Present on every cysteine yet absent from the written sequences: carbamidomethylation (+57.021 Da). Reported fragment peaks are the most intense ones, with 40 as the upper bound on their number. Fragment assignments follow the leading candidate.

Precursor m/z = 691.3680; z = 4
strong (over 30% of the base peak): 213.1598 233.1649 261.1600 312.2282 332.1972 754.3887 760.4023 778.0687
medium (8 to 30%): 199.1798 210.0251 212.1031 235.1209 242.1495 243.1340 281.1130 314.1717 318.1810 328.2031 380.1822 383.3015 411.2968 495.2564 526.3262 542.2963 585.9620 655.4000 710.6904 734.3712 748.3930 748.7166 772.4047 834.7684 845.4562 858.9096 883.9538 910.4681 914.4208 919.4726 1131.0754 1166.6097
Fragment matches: 495.2564: y(4); 1131.0754: y(20)++; 754.3887: y(20)+++; 1166.6097: y(21)++ +A; 778.0687: y(21)+++; 261.1600: b(2) +LF; 332.1972: b(3) +A; 834.7684: b(23)+++; 243.1340: y(2)-H2O; 233.1649: a(2); 235.1209: internal PH; 242.1495: internal AVA; 318.1810: internal FAV
Leading candidate: LFAVAPN[Deamidated]QNLKEQGLRDIASTPHEL
ID confidence: less likely, 30%
Close rivals: LFAVAPNQN[Deamidated]LKEQGLRDIASTPHEL, less likely, 25%; LFAVAPNQ[Deamidated]NLKEQGLRDIASTPHEL, less likely, 15%; LFAVAPNQNLKEQ[Deamidated]GLRDIASTPHEL, less likely, 15%; other, less likely, 15%
Same sequence; the site is what is uncertain.
Organism: Homo sapiens; Observed mass: 2761.443 Da

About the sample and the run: Derived from Homo sapiens. Conditions of this sample: material: lung tissue; clinical group: lung adenocarcinoma tumor; method: nanoLC-MS/MS, Q Exactive Plus, data-dependent, label-free. Precursor fragmentation: HCD.